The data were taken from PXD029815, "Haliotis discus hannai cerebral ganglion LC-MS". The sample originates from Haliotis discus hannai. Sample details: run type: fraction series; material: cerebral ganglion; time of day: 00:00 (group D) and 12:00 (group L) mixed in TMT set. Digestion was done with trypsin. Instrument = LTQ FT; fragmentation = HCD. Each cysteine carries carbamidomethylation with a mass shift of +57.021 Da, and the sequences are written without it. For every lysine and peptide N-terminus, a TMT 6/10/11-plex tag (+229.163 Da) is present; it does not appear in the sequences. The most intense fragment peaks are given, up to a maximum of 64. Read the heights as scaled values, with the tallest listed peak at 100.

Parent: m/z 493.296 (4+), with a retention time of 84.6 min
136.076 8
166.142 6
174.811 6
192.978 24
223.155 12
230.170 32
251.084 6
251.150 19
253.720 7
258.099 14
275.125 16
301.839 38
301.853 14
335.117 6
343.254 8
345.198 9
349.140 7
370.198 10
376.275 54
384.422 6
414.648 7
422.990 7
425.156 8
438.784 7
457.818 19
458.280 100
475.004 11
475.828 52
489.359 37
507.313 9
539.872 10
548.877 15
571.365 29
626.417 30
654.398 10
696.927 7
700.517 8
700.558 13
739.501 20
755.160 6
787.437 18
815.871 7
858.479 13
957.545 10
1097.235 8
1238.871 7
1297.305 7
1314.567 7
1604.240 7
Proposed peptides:
  LDITDAVHHLHLK (confident, 99%)
PTMs: only the fixed ones; Elemental formula: C84[13C]8H150N22[15N]2O23; Theoretical neutral mass: 1969.1515 Da; Share of listed intensity explained: 53%; Cleavages seen: 11 of 12; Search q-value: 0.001; Source protein: Hemocyanin type 1 (A0A7R6RYX0); Residues: 3276-3288; Precursor neutral mass: 1969.155 Da
Peak assignments: y1 at 376.275, y2 at 489.359, y3 at 626.417, y4 at 739.501, y5(2+) at 438.784, y6(2+) at 507.313, b1 at 343.254, b2 at 458.280, b3 at 571.365, b5 at 787.437, b6 at 858.479, b7 at 957.545, b4-H2O at 654.398, HL-CO internal at 223.155, HL internal at 251.150, HH internal at 275.125, cleaved tag at 230.170